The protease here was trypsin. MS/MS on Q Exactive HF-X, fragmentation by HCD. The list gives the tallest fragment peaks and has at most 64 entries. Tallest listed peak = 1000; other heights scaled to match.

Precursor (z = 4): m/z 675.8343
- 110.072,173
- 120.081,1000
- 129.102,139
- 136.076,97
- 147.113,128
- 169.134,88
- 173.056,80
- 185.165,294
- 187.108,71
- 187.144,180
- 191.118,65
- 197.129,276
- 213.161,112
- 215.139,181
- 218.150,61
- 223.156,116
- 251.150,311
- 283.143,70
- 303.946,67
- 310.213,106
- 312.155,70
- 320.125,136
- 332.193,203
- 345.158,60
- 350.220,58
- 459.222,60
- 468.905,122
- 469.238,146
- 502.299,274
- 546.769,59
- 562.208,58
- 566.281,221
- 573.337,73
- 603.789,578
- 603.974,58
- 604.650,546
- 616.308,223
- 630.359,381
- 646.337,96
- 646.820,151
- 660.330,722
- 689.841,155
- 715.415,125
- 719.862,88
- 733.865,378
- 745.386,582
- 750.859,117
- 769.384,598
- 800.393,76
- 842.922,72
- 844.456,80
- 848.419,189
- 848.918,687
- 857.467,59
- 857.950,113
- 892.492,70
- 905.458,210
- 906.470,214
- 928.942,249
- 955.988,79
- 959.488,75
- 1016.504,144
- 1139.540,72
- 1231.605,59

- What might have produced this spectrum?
  #1 HLVGGERDPMNLFAFGDVDGAGINAK (99%)

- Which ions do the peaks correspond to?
  110.072 imm H; 120.081 imm F; 129.102 y1-H2O; 147.113 y1; 173.056 int(GD); 185.165 int(LV-CO); 213.161 int(LV); 218.150 y2; 223.156 a2; 251.150 b2; 320.125 int(FGD); 332.193 y3; 350.220 b3; 502.299 y5; 546.769 b10++; 573.337 y6; 603.789 b11++; 630.359 y7; 660.330 b12++; 733.865 b13++; 745.386 y8; 769.384 b14++; 842.922 b15++; 844.456 y9; 928.942 b17++; 959.488 y10; 1016.504 y11

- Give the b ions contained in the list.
  b2, b3, b10, b11, b12, b13, b14, b15 and b17.

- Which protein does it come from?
  NHL repeat-containing protein 2 (Nhlrc2, Q8BZW8), residues 448 to 473.

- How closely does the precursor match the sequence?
  Referenced to the computed m/z of 675.8354, the error is -1.7 ppm.